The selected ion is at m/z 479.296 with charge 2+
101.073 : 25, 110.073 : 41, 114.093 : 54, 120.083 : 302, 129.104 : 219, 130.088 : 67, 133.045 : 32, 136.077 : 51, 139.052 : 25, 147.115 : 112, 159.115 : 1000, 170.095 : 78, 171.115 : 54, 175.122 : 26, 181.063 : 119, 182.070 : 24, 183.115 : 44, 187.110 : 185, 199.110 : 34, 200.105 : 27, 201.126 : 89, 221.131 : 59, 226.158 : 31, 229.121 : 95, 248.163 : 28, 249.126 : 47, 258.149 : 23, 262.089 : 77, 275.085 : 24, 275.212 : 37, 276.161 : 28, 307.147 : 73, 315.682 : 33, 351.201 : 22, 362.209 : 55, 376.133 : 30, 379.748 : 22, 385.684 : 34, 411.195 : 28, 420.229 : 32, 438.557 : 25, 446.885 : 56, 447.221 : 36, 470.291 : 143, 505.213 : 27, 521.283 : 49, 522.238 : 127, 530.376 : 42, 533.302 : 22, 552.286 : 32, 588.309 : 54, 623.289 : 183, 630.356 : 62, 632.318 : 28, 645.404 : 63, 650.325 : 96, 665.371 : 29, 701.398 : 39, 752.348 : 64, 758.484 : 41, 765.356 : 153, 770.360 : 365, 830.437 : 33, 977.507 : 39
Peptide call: QALDAALKK
Posterior probability: 0.90
Mods: none; Chemical formula: C42H76N12O13
Annotation:
mz,ion
147.115,y1
275.212,y2
530.376,y5
645.404,y6
758.484,y7
379.748,y7(2+)
200.105,b2
129.104,y1-18
130.088,y1-17
411.195,b4-17
552.286,b6-18
665.371,b7-18
101.073,a1
470.291,parent-18(2+)
Likely also present: NM[+15.9949]PTFEAPKEEK, charge 3, m/z 479.57; its peaks: b2 262.089, y2 276.161, y4 533.302, y5 630.356, y6 701.398, y7 830.437, y8 977.507

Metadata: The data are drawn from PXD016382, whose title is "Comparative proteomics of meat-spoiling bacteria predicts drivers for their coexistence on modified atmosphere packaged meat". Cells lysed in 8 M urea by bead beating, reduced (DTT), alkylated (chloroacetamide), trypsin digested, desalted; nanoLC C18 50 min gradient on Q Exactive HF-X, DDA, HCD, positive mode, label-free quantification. Experimental condition: material: bacterial cells; medium: meat simulation medium; time: exponential growth phase. The peptides result from digestion with trypsin. Precursors were fragmented using HCD; instrument: Q Exactive HF-X.